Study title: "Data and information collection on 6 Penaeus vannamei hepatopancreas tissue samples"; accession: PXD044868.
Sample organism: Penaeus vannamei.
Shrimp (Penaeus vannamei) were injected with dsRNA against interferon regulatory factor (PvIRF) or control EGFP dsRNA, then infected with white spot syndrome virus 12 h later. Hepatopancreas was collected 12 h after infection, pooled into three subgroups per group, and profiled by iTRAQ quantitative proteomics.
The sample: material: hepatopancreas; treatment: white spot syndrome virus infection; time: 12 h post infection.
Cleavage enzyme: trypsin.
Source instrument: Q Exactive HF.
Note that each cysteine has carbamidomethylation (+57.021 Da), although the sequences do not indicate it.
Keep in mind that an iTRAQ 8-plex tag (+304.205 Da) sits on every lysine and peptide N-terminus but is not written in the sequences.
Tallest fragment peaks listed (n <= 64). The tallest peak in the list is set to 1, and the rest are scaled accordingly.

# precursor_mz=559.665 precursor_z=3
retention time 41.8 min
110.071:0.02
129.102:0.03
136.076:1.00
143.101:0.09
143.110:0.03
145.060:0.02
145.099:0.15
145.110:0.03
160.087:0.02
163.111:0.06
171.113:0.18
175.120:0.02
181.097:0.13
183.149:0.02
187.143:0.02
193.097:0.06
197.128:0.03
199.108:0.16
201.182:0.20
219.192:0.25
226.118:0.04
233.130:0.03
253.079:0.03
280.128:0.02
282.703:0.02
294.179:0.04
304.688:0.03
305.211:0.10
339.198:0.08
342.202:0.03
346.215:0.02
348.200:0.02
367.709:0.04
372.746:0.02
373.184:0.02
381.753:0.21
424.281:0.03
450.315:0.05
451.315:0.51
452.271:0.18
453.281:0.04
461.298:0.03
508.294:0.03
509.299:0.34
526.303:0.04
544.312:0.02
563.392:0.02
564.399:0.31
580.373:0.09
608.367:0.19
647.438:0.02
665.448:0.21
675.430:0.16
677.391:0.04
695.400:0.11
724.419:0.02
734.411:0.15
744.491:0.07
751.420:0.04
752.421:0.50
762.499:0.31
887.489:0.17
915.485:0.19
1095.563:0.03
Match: FGVSGYPTLK - very high, 99%
Elemental formula: C65[13C]14H125N17[15N]2O20; Explained intensity: 72%; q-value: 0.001; Organism: Penaeus vannamei; Precursor neutral mass: 1675.973 Da; Order not shown by the fragments: F1-G2
Marked peaks:
136.076  Imm-Y
451.315  y1
752.421  b5
509.299  b2
564.399  y2
762.499  y4
381.753  y4^2+
665.448  y3
608.367  b3
915.485  b6
171.113  int(PT-CO)
887.489  a6
199.108  int(PT)
734.411  b5-H2O
181.097  int(PT-H2O)
695.400  b4
305.211  whole tag
580.373  a3
744.491  y4-H2O
677.391  b4-H2O
526.303  y7-H2O^2+
424.281  a1
1095.563  b8-H2O
145.060  int(SG)
647.438  y3-H2O
372.746  y4-H2O^2+
282.703  y2^2+